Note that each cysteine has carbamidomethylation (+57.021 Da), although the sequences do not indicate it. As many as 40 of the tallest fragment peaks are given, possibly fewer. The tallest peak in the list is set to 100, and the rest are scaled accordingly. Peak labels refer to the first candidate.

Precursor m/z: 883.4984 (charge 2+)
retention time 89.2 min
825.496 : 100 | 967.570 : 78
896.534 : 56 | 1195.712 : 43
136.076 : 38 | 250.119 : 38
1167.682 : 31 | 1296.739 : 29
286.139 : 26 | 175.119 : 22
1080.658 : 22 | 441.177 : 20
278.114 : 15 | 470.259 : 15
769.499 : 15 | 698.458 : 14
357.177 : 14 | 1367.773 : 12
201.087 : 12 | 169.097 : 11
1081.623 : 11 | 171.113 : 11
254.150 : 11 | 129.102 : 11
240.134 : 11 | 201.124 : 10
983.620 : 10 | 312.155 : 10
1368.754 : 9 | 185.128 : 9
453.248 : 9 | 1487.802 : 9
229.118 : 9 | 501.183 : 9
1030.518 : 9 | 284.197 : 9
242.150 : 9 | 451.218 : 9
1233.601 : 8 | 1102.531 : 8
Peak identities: 175.119 y1 +R, 825.496 y9, 896.534 y10 +A, 967.570 y11 +A, 1080.658 y12 +L, 1167.682 y13 +S, 1296.739 y14 +E, 1367.773 y15 +A, 171.113 b2 +GI, 286.139 b3 +D, 470.259 b5 +LA, 169.097 internal AP, 185.128 internal LA, 201.087 internal AE, 201.124 internal SL, 229.118 internal ID, 240.134 internal AAP, 242.150 internal AAV, 453.248 internal PAAAAA
Peptide call: GIDLAESLAAPAAAAAVVR, high
Modifications: none
Elemental formula: C77H132N22O25
Cleavages seen: 10 of 18
Taxon: Phaeocystis antarctica
Measured neutral mass: 1764.982 Da

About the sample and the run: Sample from Phaeocystis antarctica. Proteins were cut into peptides with trypsin. The mass spectrometer used for acquisition was Q Exactive.